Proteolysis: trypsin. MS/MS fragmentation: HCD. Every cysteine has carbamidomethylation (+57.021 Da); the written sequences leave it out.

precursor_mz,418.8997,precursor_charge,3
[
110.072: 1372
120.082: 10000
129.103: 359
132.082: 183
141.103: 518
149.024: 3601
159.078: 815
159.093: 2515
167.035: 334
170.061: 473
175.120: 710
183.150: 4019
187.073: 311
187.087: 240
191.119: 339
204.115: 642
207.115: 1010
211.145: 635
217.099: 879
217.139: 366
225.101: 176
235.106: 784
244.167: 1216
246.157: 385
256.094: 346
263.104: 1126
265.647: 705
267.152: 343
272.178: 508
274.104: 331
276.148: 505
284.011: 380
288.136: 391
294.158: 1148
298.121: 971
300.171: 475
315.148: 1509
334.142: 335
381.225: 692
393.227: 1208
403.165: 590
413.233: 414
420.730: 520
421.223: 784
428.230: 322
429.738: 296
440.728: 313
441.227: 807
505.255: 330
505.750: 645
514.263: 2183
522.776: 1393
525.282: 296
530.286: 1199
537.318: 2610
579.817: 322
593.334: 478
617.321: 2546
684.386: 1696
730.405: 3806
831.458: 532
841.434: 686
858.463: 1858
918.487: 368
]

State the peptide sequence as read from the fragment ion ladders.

Since the precursor at m/z 418.8997 has charge 3+, its neutral mass is 1253.677 Da.

y series, C-terminal end first, starting from the mass of water plus a proton (19.018):
y1 175.120: +156.102 = R
y2 246.157: +71.037 = A
y3 393.227: +147.070 = F
y4 530.286: +137.059 = H
y5 617.321: +87.035 = S
y6 730.405: +113.084 = L/I
y7 858.463: +128.058 = Q
Subtracting the last y ion from MH+: 396.22 = residues left unassigned

Reading from the N-terminal end, the b series starts at a proton (1.007):
b2 211.145: +210.138 = a gap that may be L/I + P (this step gives no order)
b4 525.282: +314.137 = a gap that may be Q + W (this step gives no order)

Across the two ladders, b 211.145 to the complement of y 858.463: 186.08 = W

What the steps support is <210.138>WQLSHFAR; they leave the rest open. Any L could be I.

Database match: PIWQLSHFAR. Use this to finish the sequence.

The gap of 210.138 is PI, calculated 210.137.
Total: 1253.667 Da calculated, 1253.677 Da from the precursor.

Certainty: 99%
Peak annotations: 175.120 y1 +R, 246.157 y2 +A, 393.227 y3 +F, 530.286 y4 +H, 265.647 y4^2+, 617.321 y5 +S, 730.405 y6 +L, 858.463 y7 +Q, 429.738 y7^2+, 522.776 y8^2+ +W, 211.145 b2 +PI, 525.282 b4 +WQ, 841.434 y7-NH3, 420.730 y7-H2O^2+, 421.223 y7-NH3^2+, 514.263 y8-NH3^2+, 183.150 a2, 225.101 int. SH, 272.178 int. IW-CO, 300.171 int. IW, 315.148 int. WQ, 428.230 int. IWQ, 110.072 H immonium, 120.082 F immonium, 159.093 W immonium